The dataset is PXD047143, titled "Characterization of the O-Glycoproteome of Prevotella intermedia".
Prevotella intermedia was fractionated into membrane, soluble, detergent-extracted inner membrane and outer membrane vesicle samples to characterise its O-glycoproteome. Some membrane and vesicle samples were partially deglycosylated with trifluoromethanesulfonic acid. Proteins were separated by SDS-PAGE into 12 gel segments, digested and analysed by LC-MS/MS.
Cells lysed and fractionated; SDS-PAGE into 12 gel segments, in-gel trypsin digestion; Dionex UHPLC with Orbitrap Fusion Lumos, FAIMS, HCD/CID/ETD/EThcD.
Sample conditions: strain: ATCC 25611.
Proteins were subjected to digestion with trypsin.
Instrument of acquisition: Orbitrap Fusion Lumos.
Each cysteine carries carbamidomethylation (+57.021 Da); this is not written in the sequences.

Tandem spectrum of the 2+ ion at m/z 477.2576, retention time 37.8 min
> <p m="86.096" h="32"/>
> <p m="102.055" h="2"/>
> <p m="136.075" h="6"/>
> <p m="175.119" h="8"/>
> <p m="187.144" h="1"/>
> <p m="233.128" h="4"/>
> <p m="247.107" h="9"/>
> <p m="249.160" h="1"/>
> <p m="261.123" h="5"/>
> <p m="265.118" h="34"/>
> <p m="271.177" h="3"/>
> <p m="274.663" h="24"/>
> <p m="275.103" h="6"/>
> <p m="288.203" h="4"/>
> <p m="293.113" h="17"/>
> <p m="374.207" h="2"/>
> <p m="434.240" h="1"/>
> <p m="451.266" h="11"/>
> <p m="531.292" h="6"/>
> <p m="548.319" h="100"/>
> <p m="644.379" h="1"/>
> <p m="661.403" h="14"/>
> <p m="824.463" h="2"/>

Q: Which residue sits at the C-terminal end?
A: Arginine, written R.

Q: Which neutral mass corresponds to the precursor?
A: Applying (m/z − 1.00728) × 2 yields 952.501 Da.

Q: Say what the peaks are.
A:
| m/z | ion |
|---|---|
| 175.12 | y(1) +R |
| 288.20 | y(2) +I |
| 451.27 | y(3) +Y |
| 548.32 | y(4) +P |
| 274.66 | y(4)^2+ |
| 661.40 | y(5) +I |
| 824.46 | y(6) +Y |
| 293.11 | b(2) +EY |
| 271.18 | y(2)-NH3 |
| 434.24 | y(3)-NH3 |
| 531.29 | y(4)-NH3 |
| 644.38 | y(5)-NH3 |
| 275.10 | b(2)-H2O |
| 102.06 | a(1) |
| 265.12 | a(2) |
| 233.13 | int(PY-CO) |
| 261.12 | int(PY) |
| 374.21 | int(YIP) |
| 86.10 | Imm-L/I |
| 136.08 | Imm-Y |

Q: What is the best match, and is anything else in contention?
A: EYIPYIR - secure

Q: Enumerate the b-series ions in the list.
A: b2.

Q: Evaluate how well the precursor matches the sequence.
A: Calc. m/z 477.2582, error -1.2 ppm.

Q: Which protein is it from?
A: Trk system potassium uptake protein TrkA (CTM62_06495, A0A1P8JIA8), residues 212 to 218; it is shared, with other genes numbering 10.

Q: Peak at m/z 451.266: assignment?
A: m/z 451.266 is labelled y(3), which refers to the last 3 residues (YIR), charge 1+.